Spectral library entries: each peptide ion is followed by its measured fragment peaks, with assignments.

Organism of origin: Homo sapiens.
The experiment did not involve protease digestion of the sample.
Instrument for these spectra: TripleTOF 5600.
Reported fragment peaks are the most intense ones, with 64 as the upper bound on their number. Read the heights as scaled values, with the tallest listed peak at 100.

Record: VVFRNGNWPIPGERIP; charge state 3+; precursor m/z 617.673
110.076 (2)
120.087 (3)
159.094 (6) [imm W]
171.150 (3) [a2]
183.153 (3)
257.210 (2)
259.128 (6)
385.256 (4) [y3]
423.195 (6)
423.208 (4)
440.212 (3)
440.227 (7) [int(PGER)]
487.249 (3) [b8 2+]
487.261 (3)
508.281 (2)
536.298 (2)
553.295 (3)
553.311 (2) [y5-H2O]
571.293 (2)
571.311 (9)
571.326 (6) [y5]
578.321 (2)
668.368 (100) [y6]
669.359 (7) [b12 2+]
759.411 (2)
775.349 (3)
775.362 (2)
781.435 (3)
781.448 (2)
781.461 (3) [y7]
787.390 (7)
787.411 (13)
787.428 (12) [b7]
878.477 (3)
878.489 (5)
878.501 (8)
878.515 (9) [y8]
878.540 (3)
941.464 (3)
941.477 (3)
941.497 (6)
941.512 (4)
945.480 (9)
945.498 (22)
956.463 (4) [b8-NH3]
973.446 (2)
973.477 (19)
973.496 (18) [b8]
973.533 (5)
1053.519 (4) [b9-NH3]
1070.496 (15)
1155.621 (3)
1155.637 (3) [a10]
1155.649 (4)
1166.576 (3)
1183.596 (8)
1183.625 (6)
1183.640 (7) [b10]
1183.661 (4)
1233.587 (2)
1233.737 (3)
1652.821 (3)
1652.849 (7) [y14]
1849.029 (5)
Match probability: 0.99

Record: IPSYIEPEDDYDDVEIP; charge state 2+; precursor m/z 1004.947
102.058 (2)
116.072 (8) [y1]
136.075 (15) [imm Y]
136.090 (4)
187.111 (4)
199.111 (3)
215.104 (2)
227.101 (3) [int(EP)]
229.120 (5)
229.158 (6) [y2]
231.061 (2) [int(DD)]
243.132 (3) [int(IE)]
249.161 (4)
251.101 (10) [int(SY)]
271.158 (3)
279.096 (8) [int(DY)]
280.166 (2) [b3-H2O]
298.183 (2)
330.147 (15)
342.123 (5)
342.142 (4)
344.142 (3) [int(DVE)]
348.158 (17)
360.100 (3) [int(EDD)]
394.125 (15) [int(DDY)]
433.246 (25) [a4]
443.242 (3)
457.157 (32) [int(PEDD)]
459.187 (3)
461.239 (38) [b4]
509.151 (9) [int(DDYD)]
546.330 (18) [a5]
562.283 (3)
568.183 (12)
572.269 (7)
574.322 (23) [b5]
590.279 (41) [int(PSYIE)]
592.227 (3)
620.214 (2) [int(PEDDY)]
675.375 (9)
685.344 (4) [b6-H2O]
703.359 (100) [b6]
717.231 (3)
735.243 (27) [int(PEDDYD)]
832.258 (18)
850.265 (79)
850.335 (2)
929.455 (16) [b8]
961.300 (2)
979.304 (16)
1044.478 (22) [b9]
1060.375 (4)
1078.393 (19)
1092.386 (3)
1141.473 (4)
1159.508 (91) [b10]
1191.454 (6) [y10-H2O]
1207.417 (4)
1304.555 (5) [b11-H2O]
1322.566 (15) [b11]
1437.620 (11) [b12]
1439.528 (5)
2091.016 (2)
2873.221 (2)
Match probability: 0.99

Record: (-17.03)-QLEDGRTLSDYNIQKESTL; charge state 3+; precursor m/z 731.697
129.103 (15)
132.104 (24) [y1]
136.076 (40) [imm Y]
136.088 (11)
225.125 (11) [b2]
233.152 (20) [y2]
240.132 (18)
270.138 (20)
270.148 (26)
477.290 (21)
568.116 (71)
568.126 (70)
568.139 (42)
577.313 (36) [y5]
577.330 (28)
630.316 (11)
630.339 (11)
682.301 (14)
687.366 (35) [y6-H2O]
687.380 (12)
705.365 (36)
705.380 (29) [y6]
705.393 (17)
783.360 (16) [b7]
783.373 (22)
818.458 (21) [y7]
896.424 (18)
896.440 (30)
896.451 (14) [b8]
896.460 (16)
896.487 (12)
932.501 (12) [y8]
983.453 (13)
983.465 (25) [b9]
1080.485 (14) [b10-H2O]
1098.462 (17)
1098.476 (42)
1098.499 (100) [b10]
1098.530 (66)
1098.566 (22)
1261.536 (15)
1261.558 (34)
1261.575 (26) [b11]
1375.561 (27)
1375.574 (15)
1375.585 (30)
1375.610 (67) [b12]
1375.627 (40)
1375.644 (36)
1375.674 (13)
1460.680 (11)
1461.754 (14)
1488.670 (30)
1488.687 (18) [b13]
1488.744 (13)
1855.855 (14) [b16-H2O]
1872.901 (13)
1873.854 (17)
1941.911 (19)
1942.868 (22)
1960.904 (23)
1960.932 (22) [b17]
2043.932 (18) [b18-H2O]
2060.987 (14)
Match probability: 0.99

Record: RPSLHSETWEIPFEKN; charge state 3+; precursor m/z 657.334
110.071 (8) [imm H]
129.103 (23)
159.091 (12) [imm W]
217.132 (6)
217.138 (8)
240.126 (9)
240.135 (11)
245.128 (17)
261.148 (7)
261.156 (11) [y2]
374.165 (10)
374.171 (15) [int(PFE)]
426.281 (9) [a4]
445.722 (6) [b8-H2O 2+]
454.279 (12) [b4]
454.729 (7) [b8 2+]
502.263 (8) [int(PFEK)]
502.271 (6)
533.775 (9)
563.333 (8)
591.329 (13)
591.342 (20) [b5]
591.351 (7)
612.310 (7)
634.314 (47) [y5]
634.326 (29)
634.335 (21)
678.362 (10) [b6]
747.404 (10) [y6]
779.425 (8)
789.400 (7) [b7-H2O]
807.406 (20)
807.415 (8) [b7]
876.438 (7)
876.452 (6) [y7]
890.452 (18) [b8-H2O]
907.447 (15) [y15 2+]
908.439 (6)
908.470 (13) [b8]
908.501 (6)
1003.557 (6)
1048.535 (6)
1066.549 (8) [a9]
1076.515 (10) [b9-H2O]
1094.495 (7)
1094.523 (13)
1094.539 (7) [b9]
1195.567 (6)
1205.546 (7)
1205.563 (8) [b10-H2O]
1205.594 (13)
1223.541 (32)
1223.561 (31)
1223.576 (30) [b10]
1223.597 (29)
1223.615 (6)
1336.619 (10)
1336.656 (32) [b11]
1336.673 (6)
1336.683 (17)
1968.880 (11)
1968.983 (100)
1969.937 (30)
2335.215 (6)
Match probability: 0.99